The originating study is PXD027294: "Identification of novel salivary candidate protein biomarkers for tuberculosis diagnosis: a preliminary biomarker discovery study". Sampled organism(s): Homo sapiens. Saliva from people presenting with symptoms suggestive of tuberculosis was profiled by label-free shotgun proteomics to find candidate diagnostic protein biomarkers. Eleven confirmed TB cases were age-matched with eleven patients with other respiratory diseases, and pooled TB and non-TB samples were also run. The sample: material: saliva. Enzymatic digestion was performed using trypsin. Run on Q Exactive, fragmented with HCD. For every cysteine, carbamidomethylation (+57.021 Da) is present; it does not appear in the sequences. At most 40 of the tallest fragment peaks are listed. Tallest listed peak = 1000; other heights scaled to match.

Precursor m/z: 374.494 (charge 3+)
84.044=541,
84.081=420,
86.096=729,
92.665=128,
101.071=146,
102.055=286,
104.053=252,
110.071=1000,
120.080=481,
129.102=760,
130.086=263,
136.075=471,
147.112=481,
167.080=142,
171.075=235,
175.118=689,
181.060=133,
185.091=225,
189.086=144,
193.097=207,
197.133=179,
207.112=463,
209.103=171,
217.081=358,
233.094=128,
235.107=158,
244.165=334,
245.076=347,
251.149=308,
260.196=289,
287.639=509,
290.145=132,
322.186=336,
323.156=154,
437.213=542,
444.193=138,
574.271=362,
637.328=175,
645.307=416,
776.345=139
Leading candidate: TDEMAHFDR (confidence 0.99)
Modified residues: none; Chemical formula: C46H68N14O17S; Monoisotopic mass: 1120.4608 Da; Explained intensity: 46%; Bonds covered: 7 of 8; Measured neutral mass: 1120.460 Da
Annotated peaks: immonium H (110.07); y1+ (175.12); y3+ (437.21); immonium E-H2O (84.04); y4++ (287.64); immonium F (120.08); y5+ (645.31); y4+ (574.27); b2+ (217.08); immonium E (102.06); immonium M (104.05); y5++ (323.16); a2+ (189.09); y6+ (776.35); y7-H2O++ (444.19); y2+ (290.15)